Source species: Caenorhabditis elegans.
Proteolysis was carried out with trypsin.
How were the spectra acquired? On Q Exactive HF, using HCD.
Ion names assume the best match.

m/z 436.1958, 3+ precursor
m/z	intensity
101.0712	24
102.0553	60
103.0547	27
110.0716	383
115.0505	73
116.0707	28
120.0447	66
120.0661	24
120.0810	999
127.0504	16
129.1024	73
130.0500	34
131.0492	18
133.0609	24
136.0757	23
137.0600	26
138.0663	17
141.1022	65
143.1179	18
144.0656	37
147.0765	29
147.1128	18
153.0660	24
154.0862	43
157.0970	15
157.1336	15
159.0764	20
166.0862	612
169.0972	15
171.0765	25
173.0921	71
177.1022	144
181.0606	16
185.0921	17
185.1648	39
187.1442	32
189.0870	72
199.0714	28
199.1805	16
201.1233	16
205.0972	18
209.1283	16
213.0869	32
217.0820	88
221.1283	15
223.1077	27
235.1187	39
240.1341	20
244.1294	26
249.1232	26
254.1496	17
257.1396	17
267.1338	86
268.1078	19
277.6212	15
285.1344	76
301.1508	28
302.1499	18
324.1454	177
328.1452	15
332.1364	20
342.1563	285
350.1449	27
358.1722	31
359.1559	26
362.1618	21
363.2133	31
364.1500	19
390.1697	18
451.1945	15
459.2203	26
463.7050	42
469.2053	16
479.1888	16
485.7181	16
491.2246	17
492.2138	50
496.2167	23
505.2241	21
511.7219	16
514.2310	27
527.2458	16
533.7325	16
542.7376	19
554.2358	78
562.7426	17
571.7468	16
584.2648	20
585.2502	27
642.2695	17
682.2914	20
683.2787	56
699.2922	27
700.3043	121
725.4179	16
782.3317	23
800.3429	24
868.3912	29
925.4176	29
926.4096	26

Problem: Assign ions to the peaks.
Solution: 120.0810 imm F | 166.0862 y1 | 110.0716 imm H | 342.1563 b3 | 324.1454 b3-H2O | 177.1022 a2 | 217.0820 internal-DT | 267.1338 y2 | 554.2358 b5 | 285.1344 internal-FH | 189.0870 internal-DT-CO | 102.0553 imm E | 683.2787 b6 | 235.1187 internal-HP | 213.0869 internal-PD | 358.1722 internal-K(+114.04)D | 925.4176 b7 | 199.0714 internal-DT-H2O | 350.1449 internal-HPD | 699.2922 internal-PDEK(+114.04)D | 459.2203 internal-K(+114.04)DT | 249.1232 y2-H2O | 800.3429 internal-PDEK(+114.04)DT | 584.2648 internal-PDEK(+114.04) | 542.7376 y8-H2O++ | 364.1500 y3-H2O | 205.0972 b2 | 257.1396 internal-FH-CO | 185.0921 internal-PD-CO | 479.1888 internal-HPDE | 511.7219 b8-H2O++ | 277.6212 b5++

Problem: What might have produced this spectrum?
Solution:
1. GFHPDEK(+114.04)DTF (near certain)

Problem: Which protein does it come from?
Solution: Peptide transporter family 1 (pept-1, Q21219), residues 822 to 831.

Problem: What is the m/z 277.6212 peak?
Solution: The peak at m/z 277.6212 comes from b5++, that is, the first 5 residues (GFHPD), charge 2+.